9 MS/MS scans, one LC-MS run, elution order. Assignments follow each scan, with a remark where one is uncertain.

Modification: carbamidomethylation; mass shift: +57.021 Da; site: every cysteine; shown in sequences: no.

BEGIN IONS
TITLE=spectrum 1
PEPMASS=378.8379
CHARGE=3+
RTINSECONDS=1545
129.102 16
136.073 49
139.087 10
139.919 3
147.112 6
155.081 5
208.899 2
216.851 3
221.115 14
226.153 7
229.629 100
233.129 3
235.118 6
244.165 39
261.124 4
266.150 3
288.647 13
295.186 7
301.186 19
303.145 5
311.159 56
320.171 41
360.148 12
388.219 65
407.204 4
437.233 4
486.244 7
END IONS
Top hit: YRS(+79.97)PYSGPK (confidence 75%); YRSPY(+79.97)SGPK (confidence 15%); YRSPYS(+79.97)GPK (confidence 10%)
The doubt is over which residue is modified.
Identified fragments under the best match: 129.102: y1-18, 147.112: y1, 226.153: y2-18, 244.165: y2, 301.186: y3, 303.145: b2-17, 320.171: b2, 388.219: y4, 437.233: y8-98^2, 486.244: b4-98

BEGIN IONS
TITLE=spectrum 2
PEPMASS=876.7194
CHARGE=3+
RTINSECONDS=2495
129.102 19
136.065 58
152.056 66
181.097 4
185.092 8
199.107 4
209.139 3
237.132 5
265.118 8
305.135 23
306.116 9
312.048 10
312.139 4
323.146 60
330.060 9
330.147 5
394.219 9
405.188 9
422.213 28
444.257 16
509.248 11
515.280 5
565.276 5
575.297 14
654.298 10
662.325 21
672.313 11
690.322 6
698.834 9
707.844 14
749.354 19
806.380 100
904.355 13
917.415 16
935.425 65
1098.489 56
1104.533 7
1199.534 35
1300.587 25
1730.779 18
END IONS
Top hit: ANHVSYKPTMTTTYEGSSMSLS(+79.97)R (confidence 55%); ANHVSYKPTMTTTYEGSSMS(+79.97)LSR (confidence 40%)
The doubt is over which residue is modified.
Identified fragments under the best match: 181.097: internal PT-18, 199.107: internal PT, 209.139: internal HV-28, 237.132: internal HV, 265.118: internal TY, 305.135: b3-18, 306.116: b3-17, 312.139: internal PTM-18, 323.146: b3, 330.147: internal PTM, 394.219: a4, 405.188: b4-17, 422.213: b4, 444.257: y4-98, 509.248: b5, 565.276: b10^2, 575.297: y5-98, 654.298: b6-18, 662.325: y6-98, 672.313: b6, 707.844: b13-18^2, 749.354: y7-98, 806.380: y8-98, 904.355: y8, 935.425: y9-98, 1098.489: y10-98, 1104.533: y20-98^2, 1199.534: y11-98, 1300.587: y12-98, 1730.779: y16-98

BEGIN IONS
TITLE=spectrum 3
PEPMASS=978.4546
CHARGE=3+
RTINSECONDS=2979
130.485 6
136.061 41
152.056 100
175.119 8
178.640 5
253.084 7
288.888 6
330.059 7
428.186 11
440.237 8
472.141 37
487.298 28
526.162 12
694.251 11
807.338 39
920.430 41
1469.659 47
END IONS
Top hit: RS(+79.97)SDPALIGLSTSVSDSNFSSEEPSRK (confidence 50%); RSS(+79.97)DPALIGLSTSVSDSNFSSEEPSRK (confidence 35%)
The doubt is over which residue is modified.
Identified fragments under the best match: 428.186: b4-98, 440.237: b9-98^2, 487.298: y4, 526.162: b4, 694.251: b6, 807.338: b7, 920.430: b8, 1469.659: y13

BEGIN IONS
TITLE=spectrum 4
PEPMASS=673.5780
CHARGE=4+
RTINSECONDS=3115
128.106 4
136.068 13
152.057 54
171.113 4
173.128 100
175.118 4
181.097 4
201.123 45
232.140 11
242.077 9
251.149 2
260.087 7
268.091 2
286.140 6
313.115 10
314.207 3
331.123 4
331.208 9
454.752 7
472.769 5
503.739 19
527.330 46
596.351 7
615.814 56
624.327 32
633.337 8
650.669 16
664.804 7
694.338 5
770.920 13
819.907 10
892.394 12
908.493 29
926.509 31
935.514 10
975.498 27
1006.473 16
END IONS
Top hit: SLLGDSAPTLHLNKGT(+79.97)PSQS(+79.97)PVVGR (confidence 60%); SLLGDSAPT(+79.97)LHLNKGTPSQS(+79.97)PVVGR (confidence 15%); SLLGDS(+79.97)APTLHLNKGTPSQS(+79.97)PVVGR (confidence 10%)
The doubt is over which residue is modified.
Identified fragments under the best match: 171.113: internal LG, 173.128: a2, 175.118: y1, 201.123: b2, 232.140: y2, 242.077: internal GDS-18, 251.149: internal LH, 260.087: internal GDS, 286.140: internal LGD, 314.207: b3, 331.123: internal GDSA, 331.208: y3, 454.752: y9-98^2, 503.739: y9^2, 527.330: y5, 596.351: y6-98, 819.907: y15-98^2, 892.394: y8-17, 908.493: y9-98, 975.498: y18-98^2, 1006.473: y9

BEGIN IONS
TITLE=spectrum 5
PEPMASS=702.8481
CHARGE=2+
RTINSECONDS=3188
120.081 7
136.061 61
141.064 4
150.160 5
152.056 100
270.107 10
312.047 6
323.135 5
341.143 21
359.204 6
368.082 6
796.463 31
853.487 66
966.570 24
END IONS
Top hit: S(+79.97)AEALGPGALVSPR (confidence 90%)
Identified fragments: 141.064: b2-98, 270.107: b3-98, 341.143: b4-98, 359.204: y3, 368.082: b3, 796.463: y8, 853.487: y9, 966.570: y10

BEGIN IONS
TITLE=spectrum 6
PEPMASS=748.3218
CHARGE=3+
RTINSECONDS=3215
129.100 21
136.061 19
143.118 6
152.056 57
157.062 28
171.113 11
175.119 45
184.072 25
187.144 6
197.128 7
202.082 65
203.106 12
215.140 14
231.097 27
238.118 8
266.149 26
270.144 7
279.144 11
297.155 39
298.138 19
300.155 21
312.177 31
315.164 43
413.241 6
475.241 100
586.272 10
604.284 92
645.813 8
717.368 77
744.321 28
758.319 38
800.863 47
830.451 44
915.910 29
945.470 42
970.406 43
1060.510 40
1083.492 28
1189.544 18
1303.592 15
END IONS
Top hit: NSITEIS(+79.97)DNEDDLLEYHR (confidence 99%)
Identified fragments: 175.119: y1, 184.072: b2-18, 187.144: internal IT-28, 197.128: internal IT-18, 202.082: b2, 215.140: internal IT, 231.097: internal TE, 297.155: b3-18, 298.138: b3-17, 312.177: y2, 315.164: b3, 475.241: y3, 586.272: y4-18, 604.284: y4, 717.368: y5, 744.321: y12-98^2, 800.863: y13-98^2, 830.451: y6, 915.910: y15-98^2, 945.470: y7, 1060.510: y8, 1189.544: y9, 1303.592: y10

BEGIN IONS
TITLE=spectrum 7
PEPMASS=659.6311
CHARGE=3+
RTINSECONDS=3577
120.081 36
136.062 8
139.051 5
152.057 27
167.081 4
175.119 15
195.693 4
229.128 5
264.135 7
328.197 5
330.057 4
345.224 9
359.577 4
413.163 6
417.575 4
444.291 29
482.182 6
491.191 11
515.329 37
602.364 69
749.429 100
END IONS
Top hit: S(+79.97)PPACSSSSSSLFSAVVAR (confidence 70%)
Identified fragments: 120.081: imm F, 167.081: b2-98, 175.119: y1, 229.128: y2-17, 264.135: b3-98, 328.197: y3-17, 345.224: y3, 444.291: y4, 515.329: y5, 602.364: y6, 749.429: y7

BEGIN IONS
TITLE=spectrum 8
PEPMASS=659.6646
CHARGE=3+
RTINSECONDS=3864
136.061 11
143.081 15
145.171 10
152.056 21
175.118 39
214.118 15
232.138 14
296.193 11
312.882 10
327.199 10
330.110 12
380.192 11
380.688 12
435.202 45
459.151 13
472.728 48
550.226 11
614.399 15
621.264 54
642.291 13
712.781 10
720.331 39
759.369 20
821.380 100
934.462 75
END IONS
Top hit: QM(+15.99)AEIAVNAVLTVADMER (confidence 90%)
Identified fragments: 175.118: y1, 214.118: internal VN, 330.110: b3-17, 435.202: y3, 459.151: b4-17, 550.226: y4, 621.264: y5, 642.291: b6-18, 720.331: y6, 759.369: b7, 821.380: y7, 934.462: y8

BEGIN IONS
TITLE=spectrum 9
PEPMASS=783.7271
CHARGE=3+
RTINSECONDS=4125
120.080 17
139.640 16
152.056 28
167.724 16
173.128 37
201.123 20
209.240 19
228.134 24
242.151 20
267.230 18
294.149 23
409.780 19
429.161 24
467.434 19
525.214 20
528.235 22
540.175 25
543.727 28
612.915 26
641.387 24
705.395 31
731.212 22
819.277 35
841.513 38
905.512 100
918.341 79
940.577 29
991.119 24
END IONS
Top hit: QDM(+15.99)PSEDVVSLQVSLINLAM(+15.99)K (confidence 90%)
Identified fragments: 294.149: y2, 429.161: internal PSED, 705.395: y6, 819.277: b7, 841.513: y8-64, 905.512: y8, 918.341: b8, 940.577: y9-64

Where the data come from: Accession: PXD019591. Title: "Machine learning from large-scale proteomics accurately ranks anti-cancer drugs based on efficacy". The specimen is from Homo sapiens. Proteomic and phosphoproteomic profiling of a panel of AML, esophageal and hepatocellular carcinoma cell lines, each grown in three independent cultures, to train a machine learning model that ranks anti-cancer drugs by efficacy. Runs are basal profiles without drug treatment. Conditions of this sample: material: cancer cell line. Peptides were generated by digestion with trypsin. The peptides were measured on Q Exactive Plus.